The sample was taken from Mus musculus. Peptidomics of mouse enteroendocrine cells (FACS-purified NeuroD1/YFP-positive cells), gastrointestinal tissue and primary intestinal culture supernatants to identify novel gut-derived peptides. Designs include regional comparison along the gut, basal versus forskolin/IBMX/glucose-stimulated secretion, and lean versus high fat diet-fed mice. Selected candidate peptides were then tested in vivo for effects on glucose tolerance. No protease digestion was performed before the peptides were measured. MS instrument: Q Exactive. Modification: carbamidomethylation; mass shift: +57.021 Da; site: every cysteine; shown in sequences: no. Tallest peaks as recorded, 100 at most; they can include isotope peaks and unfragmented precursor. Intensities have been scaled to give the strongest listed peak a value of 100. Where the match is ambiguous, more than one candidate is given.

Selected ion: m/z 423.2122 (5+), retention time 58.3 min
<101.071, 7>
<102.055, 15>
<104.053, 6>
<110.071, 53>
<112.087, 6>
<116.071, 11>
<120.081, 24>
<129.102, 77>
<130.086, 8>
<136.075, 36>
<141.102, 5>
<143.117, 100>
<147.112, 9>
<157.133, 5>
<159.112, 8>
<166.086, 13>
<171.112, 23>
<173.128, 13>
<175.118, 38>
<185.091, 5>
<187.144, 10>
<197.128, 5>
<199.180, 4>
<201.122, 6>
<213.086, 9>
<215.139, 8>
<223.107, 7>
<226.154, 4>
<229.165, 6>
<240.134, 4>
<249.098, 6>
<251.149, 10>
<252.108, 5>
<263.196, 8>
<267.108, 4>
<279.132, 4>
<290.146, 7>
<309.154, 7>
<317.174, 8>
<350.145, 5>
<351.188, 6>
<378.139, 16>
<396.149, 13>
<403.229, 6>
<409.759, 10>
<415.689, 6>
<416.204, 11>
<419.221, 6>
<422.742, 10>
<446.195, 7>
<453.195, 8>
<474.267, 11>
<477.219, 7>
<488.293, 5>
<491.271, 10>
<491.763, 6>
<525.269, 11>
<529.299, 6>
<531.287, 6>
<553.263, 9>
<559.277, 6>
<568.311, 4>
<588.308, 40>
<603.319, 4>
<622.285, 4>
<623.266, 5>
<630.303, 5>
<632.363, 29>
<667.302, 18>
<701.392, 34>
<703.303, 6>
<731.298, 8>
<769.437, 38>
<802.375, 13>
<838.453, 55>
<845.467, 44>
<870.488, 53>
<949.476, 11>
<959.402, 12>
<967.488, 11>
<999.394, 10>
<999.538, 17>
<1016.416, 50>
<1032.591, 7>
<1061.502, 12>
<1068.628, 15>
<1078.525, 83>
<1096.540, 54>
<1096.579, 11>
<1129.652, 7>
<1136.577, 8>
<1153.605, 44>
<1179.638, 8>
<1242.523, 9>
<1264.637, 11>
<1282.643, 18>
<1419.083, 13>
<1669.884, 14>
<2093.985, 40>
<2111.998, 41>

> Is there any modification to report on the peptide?
None.

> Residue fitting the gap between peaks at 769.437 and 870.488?
The distance between the peaks is 101.051, which fits the residue mass of threonine (T), 101.048.

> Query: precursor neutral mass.
M = (m/z − 1.00728) × 5 = 2111.025 Da.

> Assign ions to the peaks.
| m/z | ion |
|---|---|
| 175.118 | y1 |
| 769.437 | y6 |
| 870.488 | y7 |
| 999.538 | y8 |
| 1096.579 | y9 |
| 1153.605 | y10 |
| 1282.643 | y11 |
| 416.204 | b3 |
| 553.263 | b4 |
| 185.091 | b4(3+) |
| 667.302 | b5 |
| 223.107 | b5(3+) |
| 415.689 | b6(2+) |
| 959.402 | b7 |
| 1016.416 | b8 |
| 1242.523 | b10 |
| 491.271 | y8-H2O(2+) |
| 491.763 | y8-NH3(2+) |
| 1136.577 | y10-NH3 |
| 1264.637 | y11-H2O |
| 999.394 | b8-NH3 |
| 525.269 | a4 |
| 2111.998 | parent |
| 102.055 | imm(E) |
| 110.071 | imm(H) |
| 112.087 | imm(R-NH3) |
| 136.075 | imm(Y) |

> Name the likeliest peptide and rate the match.
VCRHNYEGPETHTSLRR (prob. 0.90)

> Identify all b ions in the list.
b3, b4, b5, b6, b7, b8 and b10.

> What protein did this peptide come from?
H-2 class II histocompatibility antigen, A beta chain (H2-Ab1, P14483), residues 105 to 121 (not unique: other genes encoding it, 6).

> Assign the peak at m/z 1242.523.
m/z 1242.523 corresponds to b10, i.e. the first 10 residues (VCRHNYEGPE), charge 1+.

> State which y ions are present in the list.
y1, y6, y7, y8, y9, y10 and y11.